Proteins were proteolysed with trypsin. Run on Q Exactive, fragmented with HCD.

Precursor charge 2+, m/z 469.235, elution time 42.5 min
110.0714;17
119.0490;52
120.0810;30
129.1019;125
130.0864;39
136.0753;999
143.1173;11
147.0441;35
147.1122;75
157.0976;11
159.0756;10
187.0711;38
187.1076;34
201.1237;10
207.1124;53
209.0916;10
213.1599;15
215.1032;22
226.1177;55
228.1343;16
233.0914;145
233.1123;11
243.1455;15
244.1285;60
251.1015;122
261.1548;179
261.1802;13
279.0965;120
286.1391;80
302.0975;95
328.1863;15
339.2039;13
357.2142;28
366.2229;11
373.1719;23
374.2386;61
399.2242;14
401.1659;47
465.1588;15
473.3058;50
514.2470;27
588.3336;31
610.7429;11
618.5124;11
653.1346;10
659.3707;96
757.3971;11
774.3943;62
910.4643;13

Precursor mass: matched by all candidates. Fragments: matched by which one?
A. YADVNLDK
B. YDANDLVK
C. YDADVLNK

C
The b and y ions that match come to 3 for A, 5 for B and 9 for C.

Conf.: firm, 99%
Fragment assignments: 129.1019 (y1-H2O); 130.0864 (y1-NH3); 136.0753 (immonium Y); 147.1122 (y1); 159.0756 (int DA-CO); 187.0711 (int DA); 187.1076 (int DV-CO); 213.1599 (int VL); 215.1032 (int DV); 228.1343 (int LN); 243.1455 (y2-H2O); 244.1285 (y2-NH3); 251.1015 (a2); 261.1548 (y2); 279.0965 (b2); 286.1391 (int ADV); 302.0975 (int DAD); 328.1863 (int DVL); 357.2142 (y3-NH3); 374.2386 (y3); 399.2242 (int ADVL); 401.1659 (int DADV); 465.1588 (b4); 473.3058 (y4); 588.3336 (y5); 659.3707 (y6); 774.3943 (y7)